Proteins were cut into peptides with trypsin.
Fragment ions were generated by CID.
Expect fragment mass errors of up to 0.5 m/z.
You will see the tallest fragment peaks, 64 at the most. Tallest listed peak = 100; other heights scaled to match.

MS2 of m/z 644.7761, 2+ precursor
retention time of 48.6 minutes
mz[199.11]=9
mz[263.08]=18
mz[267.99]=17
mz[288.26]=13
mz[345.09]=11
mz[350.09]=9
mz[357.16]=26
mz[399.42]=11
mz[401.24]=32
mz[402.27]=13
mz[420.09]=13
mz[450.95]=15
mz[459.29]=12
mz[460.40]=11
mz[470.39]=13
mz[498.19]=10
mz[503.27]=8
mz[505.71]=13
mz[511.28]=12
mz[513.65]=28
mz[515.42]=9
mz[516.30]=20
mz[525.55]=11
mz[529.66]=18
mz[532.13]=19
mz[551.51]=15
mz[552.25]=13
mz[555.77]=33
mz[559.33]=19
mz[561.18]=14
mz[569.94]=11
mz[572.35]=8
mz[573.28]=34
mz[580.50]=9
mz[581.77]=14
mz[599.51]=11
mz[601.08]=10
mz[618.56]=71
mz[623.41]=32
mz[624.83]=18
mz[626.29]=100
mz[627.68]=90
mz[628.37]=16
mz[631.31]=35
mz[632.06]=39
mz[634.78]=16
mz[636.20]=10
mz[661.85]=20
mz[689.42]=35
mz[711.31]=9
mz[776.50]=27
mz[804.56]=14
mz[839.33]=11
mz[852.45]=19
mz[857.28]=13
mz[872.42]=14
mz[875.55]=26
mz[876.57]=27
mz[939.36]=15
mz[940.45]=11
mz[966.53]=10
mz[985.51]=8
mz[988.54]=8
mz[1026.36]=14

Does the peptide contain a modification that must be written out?
None to report.

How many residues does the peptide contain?
A total of 11 residues.

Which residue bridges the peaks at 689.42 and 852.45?
It works out to 163.03, which fits tyrosine (Y) (residue mass 163.06).

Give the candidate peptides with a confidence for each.
- DFSSYADAQER - 0.99

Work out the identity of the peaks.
{"503.27": "y4", "618.56": "y5", "689.42": "y6", "852.45": "y7", "939.36": "y8", "470.39": "y8^2+", "1026.36": "y9", "263.08": "b2", "350.09": "b3", "857.28": "b8", "985.51": "b9", "839.33": "b8-18", "940.45": "y8 M+1"}

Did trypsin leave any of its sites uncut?
The peptide contains none.

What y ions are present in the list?
y4, y5, y6, y7, y8 and y9.

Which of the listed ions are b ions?
b2, b3, b8 and b9.